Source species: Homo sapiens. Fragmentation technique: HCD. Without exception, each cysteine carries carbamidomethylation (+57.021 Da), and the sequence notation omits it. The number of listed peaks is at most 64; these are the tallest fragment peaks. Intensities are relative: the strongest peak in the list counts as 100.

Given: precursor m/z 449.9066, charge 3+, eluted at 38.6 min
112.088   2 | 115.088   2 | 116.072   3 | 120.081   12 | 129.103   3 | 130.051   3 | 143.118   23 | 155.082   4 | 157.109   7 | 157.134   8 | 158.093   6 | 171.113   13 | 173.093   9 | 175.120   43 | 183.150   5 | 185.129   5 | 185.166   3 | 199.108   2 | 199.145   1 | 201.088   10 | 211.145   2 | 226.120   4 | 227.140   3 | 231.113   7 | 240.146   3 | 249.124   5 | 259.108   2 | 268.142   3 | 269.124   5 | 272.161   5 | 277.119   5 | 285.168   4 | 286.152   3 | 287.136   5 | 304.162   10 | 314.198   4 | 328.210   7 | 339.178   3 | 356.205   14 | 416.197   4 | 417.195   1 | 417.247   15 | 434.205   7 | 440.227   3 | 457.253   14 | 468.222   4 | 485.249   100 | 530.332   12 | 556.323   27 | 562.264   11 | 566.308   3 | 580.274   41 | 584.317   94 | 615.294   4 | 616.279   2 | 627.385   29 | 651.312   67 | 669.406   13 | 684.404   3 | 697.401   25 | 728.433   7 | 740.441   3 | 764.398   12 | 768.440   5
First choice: RQAEVLAEFER, probability 99%
Monoisotopic mass: 1346.6943 Da
Cleavages seen: 9 of 10
From protein: U4/U6 small nuclear ribonucleoprotein Prp4 (PRPF4, O43172)
Residues: 82-92
Precursor neutral mass: 1346.698 Da
Matched peaks:
- Imm-R-NH3, 112.088
- Imm-F, 120.081
- y_1-H2O, 157.109
- int(LA-CO), 157.134
- y_1-NH3, 158.093
- int(AE-CO), 173.093
- y_1, 175.120
- int(LA), 185.129
- int(AE), 201.088
- y_3 2+, 226.120
- int(EF-CO), 249.124
- int(EF-H2O), 259.108
- b_2-NH3, 268.142
- int(EF), 277.119
- b_2, 285.168
- y_2-H2O, 286.152
- y_2-NH3, 287.136
- y_2, 304.162
- a_3, 328.210
- b_3-NH3, 339.178
- b_3, 356.205
- y_3-NH3, 434.205
- a_4, 457.253
- b_4-NH3, 468.222
- b_4, 485.249
- a_5, 556.323
- y_4-H2O, 562.264
- b_5-H2O, 566.308
- y_4, 580.274
- b_5, 584.317
- y_5, 651.312
- a_6, 669.406
- b_6, 697.401
- a_7, 740.441
- y_6, 764.398
- b_7, 768.440